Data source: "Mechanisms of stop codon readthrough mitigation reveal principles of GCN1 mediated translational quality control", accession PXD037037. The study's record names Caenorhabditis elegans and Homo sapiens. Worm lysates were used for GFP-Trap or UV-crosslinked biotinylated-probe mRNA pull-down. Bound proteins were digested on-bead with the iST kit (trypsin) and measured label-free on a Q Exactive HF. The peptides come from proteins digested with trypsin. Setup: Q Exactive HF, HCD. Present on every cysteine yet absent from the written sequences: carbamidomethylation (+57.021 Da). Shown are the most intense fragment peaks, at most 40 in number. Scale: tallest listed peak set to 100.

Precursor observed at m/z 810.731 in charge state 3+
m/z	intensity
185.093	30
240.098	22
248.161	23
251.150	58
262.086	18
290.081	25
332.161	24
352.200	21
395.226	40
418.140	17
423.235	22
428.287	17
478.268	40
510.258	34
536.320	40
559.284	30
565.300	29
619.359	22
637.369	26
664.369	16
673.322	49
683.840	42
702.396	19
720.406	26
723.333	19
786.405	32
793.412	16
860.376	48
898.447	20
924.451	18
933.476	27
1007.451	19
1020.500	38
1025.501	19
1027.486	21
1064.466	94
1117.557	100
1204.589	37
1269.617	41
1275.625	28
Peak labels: 185.093 int(SP) | 248.161 y2 | 251.150 b2 | 262.086 int(TC) | 290.081 int(CE) | 332.161 int(PSF) | 352.200 b3 | 395.226 y3 | 418.140 int(CEQ) | 423.235 b4 | 510.258 y4 | 536.320 b5 | 559.284 y9^2 | 619.359 b6-H2O | 637.369 b6 | 673.322 y5 | 720.406 b7-H2O | 723.333 int(PSFLYD) | 786.405 y6 | 898.447 b8 | 933.476 y7 | 1020.500 y8 | 1027.486 b9 | 1117.557 y9 | 1204.589 y10 | 1275.625 y11
Sequence: LHTALTTCEQASPSFLYDFTK (firm)
Formula: C109H164N26O35S; Theoretical neutral mass: 2429.1573 Da; Matched intensity: 65%; Bond coverage: 17 of 20; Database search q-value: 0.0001; Protein: Programmed cell death protein 10 homolog (ccm-3, Q17958); Taxon: Caenorhabditis elegans; Precursor neutral mass: 2429.171 Da